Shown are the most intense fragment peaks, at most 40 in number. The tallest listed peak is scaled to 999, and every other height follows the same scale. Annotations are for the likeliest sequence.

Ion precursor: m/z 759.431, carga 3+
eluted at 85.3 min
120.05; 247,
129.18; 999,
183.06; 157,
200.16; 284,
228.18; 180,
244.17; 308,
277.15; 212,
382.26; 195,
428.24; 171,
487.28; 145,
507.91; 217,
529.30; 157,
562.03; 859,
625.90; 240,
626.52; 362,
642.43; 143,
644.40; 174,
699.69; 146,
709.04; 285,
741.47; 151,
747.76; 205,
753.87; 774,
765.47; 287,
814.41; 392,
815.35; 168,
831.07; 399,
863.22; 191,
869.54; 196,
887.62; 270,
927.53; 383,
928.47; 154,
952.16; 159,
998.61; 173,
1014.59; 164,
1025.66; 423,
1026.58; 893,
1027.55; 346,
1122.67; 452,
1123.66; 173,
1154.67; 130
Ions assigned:
ion	m/z
y1-H2O	129.18
b9	1026.58
y11++	562.03
y11	1122.67
y10	1025.66
b7	814.41
b8	927.53
b11++	626.52
b9 13C	1027.55
y2	244.17
y12++	625.90
y8	869.54
a9	998.61
y11 13C	1123.66
y4	428.24
b7 13C	815.35
y5	529.30
b8 13C	928.47
y7	741.47
y6	642.43
b10	1154.67
Putative IDs: {"GIRDWADLVKPGVQVITPSPK": "99%"}
Modified residues: none; Molecular formula: C104H170N28O29; Theoretical neutral mass: 2275.2689 Da; Explained intensity: 61%; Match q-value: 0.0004; Observed mass: 2275.271 Da; Residues whose order the peaks leave open: G1-D7, G12-V13, P18-S19, P20-K21

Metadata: The study's record names Rhizobium sp. Leaf68 and Sphingomonas sp. Leaf257. Digestion of the proteins employed trypsin. Tandem mass spectra were obtained on Orbitrap Fusion by means of HCD fragmentation. Fragment masses are of low resolution, good to about 0.5 m/z.